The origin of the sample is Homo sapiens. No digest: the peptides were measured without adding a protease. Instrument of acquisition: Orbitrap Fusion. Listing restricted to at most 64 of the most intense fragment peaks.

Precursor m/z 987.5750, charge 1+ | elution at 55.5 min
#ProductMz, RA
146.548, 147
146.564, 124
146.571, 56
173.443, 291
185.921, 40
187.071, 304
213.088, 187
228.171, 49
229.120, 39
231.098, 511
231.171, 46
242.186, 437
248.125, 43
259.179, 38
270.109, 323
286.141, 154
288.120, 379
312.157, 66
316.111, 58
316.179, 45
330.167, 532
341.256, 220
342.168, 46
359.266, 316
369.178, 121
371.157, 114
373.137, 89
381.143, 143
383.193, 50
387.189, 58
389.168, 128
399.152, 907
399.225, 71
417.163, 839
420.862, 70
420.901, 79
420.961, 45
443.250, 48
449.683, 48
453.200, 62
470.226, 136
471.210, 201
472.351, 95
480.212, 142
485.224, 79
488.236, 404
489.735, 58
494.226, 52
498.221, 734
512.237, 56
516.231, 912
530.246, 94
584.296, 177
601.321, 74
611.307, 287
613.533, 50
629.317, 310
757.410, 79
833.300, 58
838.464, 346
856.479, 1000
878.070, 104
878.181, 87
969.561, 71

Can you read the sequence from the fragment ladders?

Precursor (1+) at m/z 987.5750: neutral mass 986.568 Da.

Start at 19.018 (water plus a proton) and follow the y series from the C-terminus:
y2 231.171: +212.153 = maybe L/I + V; order not shown
y3 359.266: +128.095 = K
y4 472.351: +113.085 = L/I
Spacing between the final y ion and MH+: 515.22 = an unresolved gap

In the b series, reading runs from the N-terminus and begins at a proton (1.007):
b ion 187.071: +186.064 = maybe W, or A + D, or E + G; order not shown
b ion 288.120: +101.049 = T
b ion 417.163: +129.043 = E
b ion 516.231: +99.068 = V
b ion 629.317: +113.086 = L/I
b ion 757.410: +128.093 = K
b ion 856.479: +99.069 = V
Last b -> MH+ - H2O (whole peptide): 113.09 = L/I

Sequence with mass gaps: <gap 186.064>TEVLKVL. I and L are not distinguished.

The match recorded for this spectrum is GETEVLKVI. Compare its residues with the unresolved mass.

GE accounts for the 186.064 gap (calc. 186.064).
Calculated mass 986.565 Da; observed 986.568 Da.

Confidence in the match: 0.99
Peaks accounted for: 231.171 y2; 359.266 y3; 472.351 y4; 187.071 b2; 288.120 b3; 417.163 b4; 516.231 b5; 629.317 b6; 757.410 b7; 856.479 b8; 341.256 y3-H2O; 399.152 b4-H2O; 498.221 b5-H2O; 611.307 b6-H2O; 838.464 b8-H2O; 389.168 a4; 488.236 a5; 601.321 a6; 969.561 prec-H2O; 213.088 internal ET-H2O; 228.171 internal KV; 229.120 internal EV; 231.098 internal ET; 242.186 internal LK; 312.157 internal TEV-H2O; 330.167 internal TEV; 443.250 internal TEVL